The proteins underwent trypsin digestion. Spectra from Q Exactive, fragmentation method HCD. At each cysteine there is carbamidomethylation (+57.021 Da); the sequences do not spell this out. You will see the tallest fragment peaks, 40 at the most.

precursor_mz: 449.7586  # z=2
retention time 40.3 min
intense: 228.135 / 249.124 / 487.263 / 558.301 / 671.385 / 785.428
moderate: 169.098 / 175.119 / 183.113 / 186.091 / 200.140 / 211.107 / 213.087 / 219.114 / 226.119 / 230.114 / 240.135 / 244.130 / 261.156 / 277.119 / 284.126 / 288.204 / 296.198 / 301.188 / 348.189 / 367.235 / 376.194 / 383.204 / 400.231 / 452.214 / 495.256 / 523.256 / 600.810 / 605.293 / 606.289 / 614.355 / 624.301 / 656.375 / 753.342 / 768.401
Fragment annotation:
| m/z | ion |
|---|---|
| 175.119 | y1 |
| 400.231 | y3 |
| 487.263 | y4 |
| 558.301 | y5 |
| 671.385 | y6 |
| 785.428 | y7 |
| 228.135 | b2 |
| 383.204 | y3-NH3 |
| 768.401 | y7-NH3 |
| 211.107 | b2-NH3 |
| 200.140 | a2 |
| 226.119 | internal-PQ |
Candidate: INLASPQR
Confidence in the match: secure, 99%
Molecular formula: C38H67N13O12; Explained intensity: 51%; Bonds covered: 6 of 7; Neutral mass: 897.503 Da